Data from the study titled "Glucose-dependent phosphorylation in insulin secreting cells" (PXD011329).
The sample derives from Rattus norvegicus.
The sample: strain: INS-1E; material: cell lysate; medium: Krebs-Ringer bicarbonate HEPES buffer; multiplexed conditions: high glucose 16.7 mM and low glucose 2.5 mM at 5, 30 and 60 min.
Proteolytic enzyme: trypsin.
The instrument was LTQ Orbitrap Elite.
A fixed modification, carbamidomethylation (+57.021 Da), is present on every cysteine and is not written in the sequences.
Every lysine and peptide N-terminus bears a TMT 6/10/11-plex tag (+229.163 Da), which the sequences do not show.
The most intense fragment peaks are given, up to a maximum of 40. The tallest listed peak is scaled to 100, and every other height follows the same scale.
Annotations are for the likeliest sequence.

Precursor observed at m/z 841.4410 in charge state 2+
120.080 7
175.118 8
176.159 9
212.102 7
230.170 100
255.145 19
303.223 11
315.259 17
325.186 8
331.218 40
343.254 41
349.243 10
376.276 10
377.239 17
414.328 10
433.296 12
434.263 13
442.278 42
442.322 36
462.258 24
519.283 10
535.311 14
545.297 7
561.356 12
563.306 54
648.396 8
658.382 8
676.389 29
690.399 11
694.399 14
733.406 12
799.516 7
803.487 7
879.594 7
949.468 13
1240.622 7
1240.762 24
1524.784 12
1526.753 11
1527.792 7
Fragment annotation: 175.118 is y1 +R; 442.278 is y4 +GLP; 949.468 is y9; 377.239 is b1 +F; 733.406 is b4 +LQD; 1240.622 is b9; 255.145 is y2-NH3; 349.243 is a1; 120.080 is imm F; 230.170 is whole tag
Candidate peptides:
  FLQDTFGSDGLPR - 90%
Theoretical neutral mass: 1680.8674 Da
Mass error: +0.0 ppm
Intensity explained: 33%
Bond coverage: 4 of 12
Protein's organism: Rattus norvegicus
Residues the ladder does not order: L2-D4, T5-D9, G10-P12